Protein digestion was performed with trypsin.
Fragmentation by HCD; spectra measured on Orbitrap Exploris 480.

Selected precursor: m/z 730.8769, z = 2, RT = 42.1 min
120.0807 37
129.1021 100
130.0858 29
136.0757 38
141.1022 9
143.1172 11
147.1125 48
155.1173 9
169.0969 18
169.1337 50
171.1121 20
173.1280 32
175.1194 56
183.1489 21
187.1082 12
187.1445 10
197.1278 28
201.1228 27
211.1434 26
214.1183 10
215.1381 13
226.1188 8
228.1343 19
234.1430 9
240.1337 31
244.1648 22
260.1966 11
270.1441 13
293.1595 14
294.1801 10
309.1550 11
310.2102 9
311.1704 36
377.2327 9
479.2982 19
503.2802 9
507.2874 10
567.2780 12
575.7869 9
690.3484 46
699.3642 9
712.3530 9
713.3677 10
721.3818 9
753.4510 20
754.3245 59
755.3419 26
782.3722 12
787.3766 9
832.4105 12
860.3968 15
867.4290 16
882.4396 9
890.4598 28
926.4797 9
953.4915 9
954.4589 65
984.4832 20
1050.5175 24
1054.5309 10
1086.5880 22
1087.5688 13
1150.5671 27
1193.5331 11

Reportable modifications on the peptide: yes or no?
Yes, it is modified: cyclisation to pyroglutamate on the N-terminus and oxidation on M9.

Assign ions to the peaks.
147.1125 (y_1+); 294.1801 (y_2+); 867.4290 (y_7+); 954.4589 (y_8+); 1150.5671 (y_10+); 575.7869 (y_10++); 240.1337 (b_2+); 311.1704 (b_3+); 507.2874 (b_5+); 129.1021 (y_1-H2O+); 130.0858 (y_1-NH3+); 690.3484 (y_6-CH4SO+); 890.4598 (y_8-CH4SO+); 567.2780 (y_10-NH3++); 293.1595 (b_3-H2O+); 479.2982 (a_5+); 120.0807 (immonium F)

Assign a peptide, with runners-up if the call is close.
[Gln->pyro-Glu]-QKAPVSLPM[Oxidation]ESFK (very strong)

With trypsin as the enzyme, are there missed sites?
1 in total, after K2.